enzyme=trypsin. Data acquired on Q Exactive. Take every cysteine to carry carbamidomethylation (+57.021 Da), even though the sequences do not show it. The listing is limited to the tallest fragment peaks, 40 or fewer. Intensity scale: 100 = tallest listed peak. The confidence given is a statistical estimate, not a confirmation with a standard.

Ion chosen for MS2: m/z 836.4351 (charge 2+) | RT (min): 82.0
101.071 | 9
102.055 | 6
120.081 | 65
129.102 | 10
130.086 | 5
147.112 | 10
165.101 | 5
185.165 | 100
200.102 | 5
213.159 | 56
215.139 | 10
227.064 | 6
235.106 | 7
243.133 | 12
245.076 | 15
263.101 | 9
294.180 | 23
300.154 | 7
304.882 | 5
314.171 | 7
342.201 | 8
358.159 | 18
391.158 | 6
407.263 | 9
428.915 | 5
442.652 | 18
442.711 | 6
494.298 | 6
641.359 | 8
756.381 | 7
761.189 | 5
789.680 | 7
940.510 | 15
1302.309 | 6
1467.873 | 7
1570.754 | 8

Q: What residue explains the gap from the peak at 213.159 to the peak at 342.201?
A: The spacing of 129.042 matches glutamate (E), whose residue mass is 129.043.

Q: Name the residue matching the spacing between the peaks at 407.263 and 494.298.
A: The spacing of 87.035 matches serine (S), whose residue mass is 87.032.

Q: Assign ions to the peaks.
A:
y1 +K: 147.112
y2 +F: 294.180
y3 +L: 407.263
y4 +S: 494.298
y5 +F: 641.359
y6 +D: 756.381
y8 +AL: 940.510
b2 +VL: 213.159
b3 +E: 342.201
y1-H2O: 129.102
y1-NH3: 130.086
a2: 185.165
QA internal: 200.102
LE-CO internal: 215.139
ED-H2O internal: 227.064
FS internal: 235.106
LE internal: 243.133
ED internal: 245.076
DF internal: 263.101
ALD internal: 300.154
LED internal: 358.159
DFQ internal: 391.158
immonium Q: 101.071
immonium E: 102.055
immonium F: 120.081

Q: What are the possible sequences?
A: VLEDFQALDFSLFK (very strong, 99%)

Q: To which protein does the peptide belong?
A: GrdX protein (HMPREF9195_00577, A0AA87NS00, Treponema medium), residues 111 to 124.